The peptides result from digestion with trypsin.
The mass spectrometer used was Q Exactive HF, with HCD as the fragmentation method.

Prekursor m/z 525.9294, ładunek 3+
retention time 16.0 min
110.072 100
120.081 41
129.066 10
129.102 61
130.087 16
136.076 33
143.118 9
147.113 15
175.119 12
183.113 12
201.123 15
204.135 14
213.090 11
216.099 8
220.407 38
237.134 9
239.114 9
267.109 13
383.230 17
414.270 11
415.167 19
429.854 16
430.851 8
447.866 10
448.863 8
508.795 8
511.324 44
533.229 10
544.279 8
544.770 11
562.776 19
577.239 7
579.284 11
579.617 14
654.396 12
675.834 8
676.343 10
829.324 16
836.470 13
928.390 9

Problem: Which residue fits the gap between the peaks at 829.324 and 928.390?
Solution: The gap equals 99.066 and corresponds to valine (V), which has a residue mass of 99.068.

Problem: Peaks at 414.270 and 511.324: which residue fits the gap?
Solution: Spacing 97.054 -> proline (P), residue mass 97.053.

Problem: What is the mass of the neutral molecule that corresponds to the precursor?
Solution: 1574.766 Da, found by subtracting 1.00728 from the m/z and multiplying the difference by 3.

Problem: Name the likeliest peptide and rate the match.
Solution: HEFYHDVHPPLGK - 99%

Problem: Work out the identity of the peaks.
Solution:
* 110.07 = imm H
* 120.08 = imm F
* 129.10 = y1-H2O
* 130.09 = y1-NH3
* 136.08 = imm Y
* 147.11 = y1
* 204.14 = y2
* 237.13 = internal-VH
* 239.11 = a2
* 267.11 = b2
* 414.27 = y4
* 415.17 = b6++
* 511.32 = y5
* 533.23 = b8++
* 577.24 = b4
* 829.32 = b6
* 928.39 = b7

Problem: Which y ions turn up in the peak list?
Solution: y1, y2, y4 and y5.